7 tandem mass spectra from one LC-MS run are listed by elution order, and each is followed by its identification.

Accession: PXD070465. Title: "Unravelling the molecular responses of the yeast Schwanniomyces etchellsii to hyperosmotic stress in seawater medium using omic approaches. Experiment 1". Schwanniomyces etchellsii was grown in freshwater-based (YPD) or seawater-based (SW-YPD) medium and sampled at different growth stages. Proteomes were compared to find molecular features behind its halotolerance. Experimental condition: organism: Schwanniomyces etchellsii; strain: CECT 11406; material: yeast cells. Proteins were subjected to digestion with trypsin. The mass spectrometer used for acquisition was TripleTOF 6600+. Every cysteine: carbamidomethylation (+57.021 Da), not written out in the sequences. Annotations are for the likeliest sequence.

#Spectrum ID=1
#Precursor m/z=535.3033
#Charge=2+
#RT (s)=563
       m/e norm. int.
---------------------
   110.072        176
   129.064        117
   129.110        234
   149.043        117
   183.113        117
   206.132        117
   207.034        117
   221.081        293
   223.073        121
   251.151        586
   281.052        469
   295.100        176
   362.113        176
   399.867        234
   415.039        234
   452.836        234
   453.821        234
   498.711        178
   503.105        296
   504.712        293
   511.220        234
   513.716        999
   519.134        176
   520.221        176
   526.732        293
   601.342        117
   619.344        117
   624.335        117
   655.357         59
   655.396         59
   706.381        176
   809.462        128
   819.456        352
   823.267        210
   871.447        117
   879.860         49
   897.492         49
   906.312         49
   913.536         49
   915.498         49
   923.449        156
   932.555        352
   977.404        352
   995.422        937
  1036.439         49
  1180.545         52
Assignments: 619.34: y6; 706.38: y7 +S; 819.46: y8 +L; 932.56: y9 +L; 251.15: b2 +HL; 809.46: b8; 601.34: y6-H2O; 915.50: y9-NH3; 110.07: immonium H
Putative IDs:
  HLLSSGTLNK, 0.99
Molecular formula: C46H80N14O15

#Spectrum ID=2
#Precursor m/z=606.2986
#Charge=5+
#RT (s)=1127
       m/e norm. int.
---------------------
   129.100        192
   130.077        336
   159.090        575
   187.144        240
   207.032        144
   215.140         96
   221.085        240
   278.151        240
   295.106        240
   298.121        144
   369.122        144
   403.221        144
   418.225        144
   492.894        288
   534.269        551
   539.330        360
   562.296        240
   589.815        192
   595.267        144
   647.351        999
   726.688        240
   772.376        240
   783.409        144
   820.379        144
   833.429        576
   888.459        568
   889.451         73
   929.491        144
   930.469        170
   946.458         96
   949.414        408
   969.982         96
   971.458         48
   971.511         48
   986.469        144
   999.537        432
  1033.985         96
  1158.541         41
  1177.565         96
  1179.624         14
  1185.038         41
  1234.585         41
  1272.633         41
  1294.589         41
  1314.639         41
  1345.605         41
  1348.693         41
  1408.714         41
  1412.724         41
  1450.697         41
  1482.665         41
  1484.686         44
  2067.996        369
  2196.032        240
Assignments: 278.15: y2 +MK; 820.38: y7; 949.41: y8 +E; 772.38: y13^2; 1033.99: y18^2; 534.27: b4; 647.35: b5 +L; 833.43: b6 +W; 159.09: immonium W
Putative IDs:
  TREFLWQEGHTVHLTDKEADEQVMK, 0.90
Molecular formula: C132H203N37O43S

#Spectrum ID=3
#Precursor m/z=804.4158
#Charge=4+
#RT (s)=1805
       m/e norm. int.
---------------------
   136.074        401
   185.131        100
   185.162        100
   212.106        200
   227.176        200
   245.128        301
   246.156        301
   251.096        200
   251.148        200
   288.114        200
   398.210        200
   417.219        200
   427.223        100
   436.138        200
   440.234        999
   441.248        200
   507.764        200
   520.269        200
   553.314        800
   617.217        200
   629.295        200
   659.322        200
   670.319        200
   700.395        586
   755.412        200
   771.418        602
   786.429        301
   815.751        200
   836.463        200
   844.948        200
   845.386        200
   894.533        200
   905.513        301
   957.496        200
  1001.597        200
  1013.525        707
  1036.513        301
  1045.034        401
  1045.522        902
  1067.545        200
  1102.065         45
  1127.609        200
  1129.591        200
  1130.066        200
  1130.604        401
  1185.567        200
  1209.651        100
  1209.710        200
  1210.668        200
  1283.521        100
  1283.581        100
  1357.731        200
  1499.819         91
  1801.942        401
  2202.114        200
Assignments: 246.16: y2 +AR; 440.23: y4 +GH; 553.31: y5 +I; 700.40: y6 +F; 771.42: y7 +A; 1013.53: y10 +GNA; 905.51: y18^2; 245.13: b2 +FP; 1801.94: b16; 1045.03: b19^2 +SEA; 2202.11: b20 +L; 1130.07: b21^2 +G; 212.11: y4-NH3^2; 1036.51: b19-NH3^2; 227.18: internal-LI; 136.07: immonium Y
Putative IDs:
  FPQFSKPSEGYHGLILSEALGNAAFIGHAR, 0.90
Molecular formula: C148H220N40O41

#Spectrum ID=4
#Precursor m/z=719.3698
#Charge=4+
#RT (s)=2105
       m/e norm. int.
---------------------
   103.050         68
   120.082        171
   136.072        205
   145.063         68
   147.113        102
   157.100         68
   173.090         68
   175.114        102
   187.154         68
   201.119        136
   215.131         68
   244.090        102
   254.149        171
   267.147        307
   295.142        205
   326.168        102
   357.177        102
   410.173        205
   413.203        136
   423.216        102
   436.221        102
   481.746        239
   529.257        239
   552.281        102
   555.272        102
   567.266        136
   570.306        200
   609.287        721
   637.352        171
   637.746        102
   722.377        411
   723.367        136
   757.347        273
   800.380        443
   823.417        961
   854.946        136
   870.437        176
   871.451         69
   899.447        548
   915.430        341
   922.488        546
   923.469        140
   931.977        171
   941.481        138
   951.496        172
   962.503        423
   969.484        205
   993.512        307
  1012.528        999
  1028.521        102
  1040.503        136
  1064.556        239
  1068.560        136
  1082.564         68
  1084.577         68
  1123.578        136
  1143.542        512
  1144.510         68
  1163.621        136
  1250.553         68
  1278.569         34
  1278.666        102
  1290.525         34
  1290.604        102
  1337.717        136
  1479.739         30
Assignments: 147.11: y1 +K; 423.22: y3 +FE; 609.29: y5 +GE; 722.38: y6 +L; 823.42: y7 +T; 922.49: y8 +V; 993.51: y9 +A; 1278.67: y12 +GDI; 931.98: y18^2; 157.10: b2 +VG; 800.38: b8; 899.45: b9 +V; 1012.53: b10 +I; 1337.72: b13 +PEV; 941.48: b19^2; 923.47: y18-NH3^2; 1068.56: b22-NH3^2; 871.45: a9; 173.09: internal-TA; 357.18: internal-AGDI; 413.20: internal-PEVS; 120.08: immonium F
Putative IDs:
  VGDVKEGDVIPEVSTAGDIAVTLGEFEK, 0.90
Molecular formula: C126H204N30O46

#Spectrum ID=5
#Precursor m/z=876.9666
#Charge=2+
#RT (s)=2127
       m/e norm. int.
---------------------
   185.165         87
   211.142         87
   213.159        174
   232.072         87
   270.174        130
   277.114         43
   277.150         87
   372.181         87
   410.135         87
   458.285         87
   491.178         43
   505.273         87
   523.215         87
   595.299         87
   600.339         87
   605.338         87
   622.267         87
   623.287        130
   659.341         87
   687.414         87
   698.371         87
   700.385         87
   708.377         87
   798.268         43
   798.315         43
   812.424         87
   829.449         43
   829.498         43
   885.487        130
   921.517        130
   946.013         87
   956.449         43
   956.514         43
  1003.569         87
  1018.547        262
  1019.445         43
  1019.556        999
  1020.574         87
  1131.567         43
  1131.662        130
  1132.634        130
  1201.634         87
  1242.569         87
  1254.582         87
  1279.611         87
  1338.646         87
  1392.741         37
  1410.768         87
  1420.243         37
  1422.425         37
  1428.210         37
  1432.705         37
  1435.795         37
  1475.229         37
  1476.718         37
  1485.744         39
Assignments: 687.41: y6; 921.52: y8 +AY; 1018.55: y9 +P; 1131.66: y10 +L; 213.16: b2 +LV; 1392.74: y12-NH3; 185.17: a2
Putative IDs:
  LVMDYLPAYLNLEAK, 0.90
Molecular formula: C82H129N17O23S

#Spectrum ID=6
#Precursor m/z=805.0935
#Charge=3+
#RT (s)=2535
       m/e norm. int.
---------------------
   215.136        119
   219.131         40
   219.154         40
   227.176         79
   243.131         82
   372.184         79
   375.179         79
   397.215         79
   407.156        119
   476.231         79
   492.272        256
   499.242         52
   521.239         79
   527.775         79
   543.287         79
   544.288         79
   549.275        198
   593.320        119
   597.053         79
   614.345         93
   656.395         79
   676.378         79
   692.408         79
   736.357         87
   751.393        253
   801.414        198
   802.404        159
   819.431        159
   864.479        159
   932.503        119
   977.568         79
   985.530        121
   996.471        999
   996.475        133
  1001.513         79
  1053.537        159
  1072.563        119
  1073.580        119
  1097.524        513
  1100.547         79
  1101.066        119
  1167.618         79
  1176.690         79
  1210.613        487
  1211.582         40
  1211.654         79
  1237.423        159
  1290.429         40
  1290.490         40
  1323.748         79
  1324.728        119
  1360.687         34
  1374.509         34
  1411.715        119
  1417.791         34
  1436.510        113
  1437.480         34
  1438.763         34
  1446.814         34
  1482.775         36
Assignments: 736.36: y6; 996.48: y8 +PY; 1097.52: y9 +T; 549.28: y9^2; 1210.61: y10 +I; 243.13: b2 +EL; 819.43: b7; 932.50: b8 +L; 1417.79: b13; 397.22: b4-H2O; 801.41: b7-H2O; 802.40: b7-NH3; 985.53: b9-H2O; 1072.56: b10-H2O; 215.14: a2; 407.16: internal-YNE
Putative IDs:
  ELATIQYLASIITPYNEQFAK, 0.90
Molecular formula: C112H173N25O34

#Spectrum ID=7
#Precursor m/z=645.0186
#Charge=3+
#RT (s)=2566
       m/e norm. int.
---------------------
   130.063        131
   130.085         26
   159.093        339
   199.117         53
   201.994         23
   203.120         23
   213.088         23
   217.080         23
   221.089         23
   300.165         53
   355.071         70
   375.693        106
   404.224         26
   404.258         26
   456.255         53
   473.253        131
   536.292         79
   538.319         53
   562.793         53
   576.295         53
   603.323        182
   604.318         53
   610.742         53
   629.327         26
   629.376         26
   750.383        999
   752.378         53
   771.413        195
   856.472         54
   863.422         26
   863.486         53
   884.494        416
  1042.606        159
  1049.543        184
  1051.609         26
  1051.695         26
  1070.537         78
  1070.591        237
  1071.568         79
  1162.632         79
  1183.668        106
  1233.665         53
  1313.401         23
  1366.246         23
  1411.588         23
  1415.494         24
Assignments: 750.38: y6; 375.69: y6^2; 1049.54: y8 +WI; 1162.63: y9 +L; 1233.67: y10 +A; 456.26: b4; 603.32: b5 +F; 771.41: b7 +PA; 884.49: b8 +L; 1183.67: b10 +WI; 130.09: y1-NH3; 213.09: internal-PD; 159.09: immonium W
Putative IDs:
  ARDLFPALWIPDLFMK, 0.90
Molecular formula: C94H141N21O21S